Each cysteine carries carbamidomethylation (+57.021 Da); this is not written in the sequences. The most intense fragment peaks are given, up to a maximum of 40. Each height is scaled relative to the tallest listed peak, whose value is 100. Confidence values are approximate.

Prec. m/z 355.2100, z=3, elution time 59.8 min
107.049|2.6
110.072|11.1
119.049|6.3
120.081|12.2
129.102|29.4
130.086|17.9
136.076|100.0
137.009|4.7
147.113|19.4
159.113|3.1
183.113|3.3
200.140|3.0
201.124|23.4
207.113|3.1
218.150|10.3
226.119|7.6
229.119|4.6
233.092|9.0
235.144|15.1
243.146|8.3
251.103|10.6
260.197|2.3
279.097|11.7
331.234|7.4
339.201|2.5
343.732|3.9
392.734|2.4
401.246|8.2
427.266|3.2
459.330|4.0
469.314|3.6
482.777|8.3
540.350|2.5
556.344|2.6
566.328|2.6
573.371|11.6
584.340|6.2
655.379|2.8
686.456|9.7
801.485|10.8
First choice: VYDLNKIAK, probability 99%
Mods: none
Chemical formula: C49H82N12O14
Monoisotopic mass: 1062.6073 Da
Explained intensity: 80%
Bond coverage: 8 of 8
Source protein: Ester hydrolase C11orf54 (C11orf54, Q9H0W9)
Protein's organism: Homo sapiens
Residues the ladder does not order: none
Explained peaks:
107.049|2.6 ?
110.072|11.1 ?
119.049|6.3 ?
120.081|12.2 ?
129.102|29.4 y1-H2O
130.086|17.9 y1-NH3
136.076|100.0 immonium Y
137.009|4.7 ?
147.113|19.4 y1
159.113|3.1 ?
183.113|3.3 ?
200.140|3.0 y2-H2O
201.124|23.4 y2-NH3
207.113|3.1 ?
218.150|10.3 y2
226.119|7.6 ?
229.119|4.6 int. DL
233.092|9.0 ?
235.144|15.1 a2
243.146|8.3 int. NK
251.103|10.6 int. YD-CO
260.197|2.3 ?
279.097|11.7 int. YD
331.234|7.4 y3
339.201|2.5 ?
343.732|3.9 y6++
392.734|2.4 y7-NH3++
401.246|8.2 y7++
427.266|3.2 int. NKIA
459.330|4.0 y4
469.314|3.6 int. LNKI
482.777|8.3 y8++
540.350|2.5 ?
556.344|2.6 y5-NH3
566.328|2.6 ?
573.371|11.6 y5
584.340|6.2 ?
655.379|2.8 ?
686.456|9.7 y6
801.485|10.8 y7

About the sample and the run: Source species: Homo sapiens. Recorded for this sample: method: Q Exactive, LC-MS/MS. The enzyme used for digestion was trypsin. Fragmentation used: HCD.